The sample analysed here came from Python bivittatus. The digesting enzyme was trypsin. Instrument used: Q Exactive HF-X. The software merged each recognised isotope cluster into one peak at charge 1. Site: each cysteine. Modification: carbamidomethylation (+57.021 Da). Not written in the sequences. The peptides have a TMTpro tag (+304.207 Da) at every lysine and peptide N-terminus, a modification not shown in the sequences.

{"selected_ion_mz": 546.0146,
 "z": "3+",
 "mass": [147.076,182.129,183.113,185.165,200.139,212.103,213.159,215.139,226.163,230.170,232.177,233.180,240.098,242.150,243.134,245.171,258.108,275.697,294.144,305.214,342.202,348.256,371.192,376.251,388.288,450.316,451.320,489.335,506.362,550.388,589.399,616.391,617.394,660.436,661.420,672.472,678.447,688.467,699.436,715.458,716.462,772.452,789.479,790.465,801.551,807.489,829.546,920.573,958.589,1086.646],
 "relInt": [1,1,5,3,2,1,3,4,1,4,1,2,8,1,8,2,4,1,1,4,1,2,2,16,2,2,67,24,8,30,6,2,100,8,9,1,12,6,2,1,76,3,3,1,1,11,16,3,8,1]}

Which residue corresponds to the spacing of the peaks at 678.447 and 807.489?
The residue mass of glutamate (E) is 129.043, which matches the gap of 129.042.

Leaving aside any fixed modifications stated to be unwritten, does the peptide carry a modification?
None.

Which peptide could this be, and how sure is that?
1. ALQVLEQVK, confident, 99%

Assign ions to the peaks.
451.32 = y1, 226.16 = y1^2, 550.39 = y2, 275.70 = y2^2, 678.45 = y3, 807.49 = y4, 920.57 = y5, 376.25 = b1, 489.34 = b2, 617.39 = b3, 716.46 = b4, 829.55 = b5, 958.59 = b6, 1086.65 = b7, 660.44 = y3-H2O, 661.42 = y3-NH3, 789.48 = y4-H2O, 790.47 = y4-NH3, 699.44 = b4-NH3, 348.26 = a1, 589.40 = a3, 688.47 = a4, 801.55 = a5, 185.17 = int. VL-CO, 213.16 = int. VL, 215.14 = int. LE-CO, 240.10 = int. EQ-H2O, 242.15 = int. LQ, 243.13 = int. LE, 258.11 = int. EQ, 342.20 = int. VLE, 371.19 = int. LEQ, 305.21 = tag ion

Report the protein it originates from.
T-complex protein 1 subunit zeta (CCT6A, A0A9F2QXF1), residues 129 to 137.

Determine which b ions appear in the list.
b1, b2, b3, b4, b5, b6 and b7.

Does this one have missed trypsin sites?
No, none.

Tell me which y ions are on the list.
y1, y2, y3, y4 and y5.